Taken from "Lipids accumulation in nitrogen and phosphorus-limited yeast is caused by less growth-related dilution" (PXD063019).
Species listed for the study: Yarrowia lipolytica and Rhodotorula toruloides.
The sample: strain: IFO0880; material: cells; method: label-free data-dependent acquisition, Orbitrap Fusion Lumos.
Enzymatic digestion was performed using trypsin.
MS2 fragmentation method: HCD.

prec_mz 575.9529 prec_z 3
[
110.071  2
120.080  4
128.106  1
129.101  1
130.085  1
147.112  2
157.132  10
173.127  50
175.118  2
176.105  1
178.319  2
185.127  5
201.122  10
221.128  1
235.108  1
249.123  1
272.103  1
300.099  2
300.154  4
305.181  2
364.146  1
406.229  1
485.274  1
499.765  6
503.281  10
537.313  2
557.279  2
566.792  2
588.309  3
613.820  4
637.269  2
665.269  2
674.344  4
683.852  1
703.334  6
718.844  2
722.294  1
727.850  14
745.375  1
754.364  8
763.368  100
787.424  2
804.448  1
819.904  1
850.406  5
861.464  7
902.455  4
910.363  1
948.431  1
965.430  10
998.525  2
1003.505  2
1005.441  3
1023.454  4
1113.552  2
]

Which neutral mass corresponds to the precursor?
1724.837 Da, obtained as 3 × (m/z − 1.00728).

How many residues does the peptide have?
16 residues in total.

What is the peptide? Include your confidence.
SIAC(nem)LDHGSTLPTGTK
How sure: 98%
Alternatives: none

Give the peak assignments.
147.112: y1
305.181: y3
406.229: y4
503.281: y5
804.448: y8
861.464: y9
998.525: y10
499.765: y10²⁺
1113.552: y11
557.279: y11²⁺
613.820: y12²⁺
727.850: y13²⁺
763.368: y14²⁺
819.904: y15²⁺
201.122: b2
129.101: y1-H2O
130.085: y1-NH3
485.274: y5-H2O
787.424: y8-NH3
718.844: y13-H2O²⁺
754.364: y14-H2O²⁺
173.127: a2
157.132: int IA-CO
185.127: int IA
272.103: int AC(nem)-CO
300.099: int AC(nem)
110.071: immonium H

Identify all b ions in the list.
b2.

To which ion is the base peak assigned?
Peak at m/z 763.368, assigned y14²⁺: the last 14 residues (ACLDHGSTLPTGTK), charge 2+.